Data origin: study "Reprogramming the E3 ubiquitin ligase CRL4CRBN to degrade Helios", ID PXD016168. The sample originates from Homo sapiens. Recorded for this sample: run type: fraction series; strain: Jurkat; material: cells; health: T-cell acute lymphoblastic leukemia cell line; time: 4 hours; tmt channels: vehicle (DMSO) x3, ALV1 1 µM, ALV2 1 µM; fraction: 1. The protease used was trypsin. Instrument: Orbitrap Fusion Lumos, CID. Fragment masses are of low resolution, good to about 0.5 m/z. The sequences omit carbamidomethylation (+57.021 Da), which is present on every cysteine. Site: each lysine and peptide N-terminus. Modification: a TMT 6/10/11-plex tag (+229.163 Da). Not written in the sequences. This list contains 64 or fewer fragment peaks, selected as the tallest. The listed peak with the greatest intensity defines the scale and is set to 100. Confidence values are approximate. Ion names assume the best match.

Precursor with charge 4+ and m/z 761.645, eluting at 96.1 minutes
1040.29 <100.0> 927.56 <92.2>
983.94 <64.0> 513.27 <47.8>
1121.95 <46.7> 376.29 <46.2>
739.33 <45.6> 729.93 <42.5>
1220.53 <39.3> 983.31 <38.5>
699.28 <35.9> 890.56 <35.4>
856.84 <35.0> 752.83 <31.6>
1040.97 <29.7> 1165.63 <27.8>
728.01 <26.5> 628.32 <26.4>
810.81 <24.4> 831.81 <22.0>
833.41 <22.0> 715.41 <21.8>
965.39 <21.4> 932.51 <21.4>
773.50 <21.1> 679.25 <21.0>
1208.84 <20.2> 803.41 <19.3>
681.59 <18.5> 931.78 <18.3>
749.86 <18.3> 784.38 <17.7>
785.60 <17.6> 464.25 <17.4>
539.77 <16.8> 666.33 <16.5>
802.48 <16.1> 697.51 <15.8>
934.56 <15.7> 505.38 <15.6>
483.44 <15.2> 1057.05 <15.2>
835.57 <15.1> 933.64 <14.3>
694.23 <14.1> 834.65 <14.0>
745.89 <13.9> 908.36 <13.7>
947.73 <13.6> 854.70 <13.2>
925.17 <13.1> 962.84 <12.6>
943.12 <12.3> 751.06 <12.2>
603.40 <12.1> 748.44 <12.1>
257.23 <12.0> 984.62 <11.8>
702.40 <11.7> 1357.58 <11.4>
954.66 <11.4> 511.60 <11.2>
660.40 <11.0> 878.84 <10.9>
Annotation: 376.29 [y(1) +K], 513.27 [y(2) +H], 257.23 [y(2)²⁺], 628.32 [y(3) +N[+0.9840]], 715.41 [y(4) +S], 802.48 [y(5) +S], 965.39 [y(6) +Y], 483.44 [y(6)²⁺], 539.77 [y(7)²⁺ +I], 511.60 [y(11)³⁺], 947.73 [y(14)²⁺ +CSD], 833.41 [b(6)], 932.51 [b(7) +V], 699.28 [b(11)²⁺], 983.94 [b(16)²⁺], 1040.29 [b(17)²⁺ +I], 1121.95 [b(18)²⁺ +Y], 1208.84 [b(20)²⁺ +SS], 784.38 [y(5)-H2O], 925.17 [b(15)-H2O²⁺], 933.64 [b(7)+i]
Peptide candidates:
1. SLSTTNVFACSDRPTVIYSSN[+0.9840]HK (0.98)
PTMs: deamidation on N21; Chemical formula: C126[13C]8H213N33[15N]2O43S; Calculated monoisotopic mass: 3042.5486 Da; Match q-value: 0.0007; Precursor neutral mass: 3042.551 Da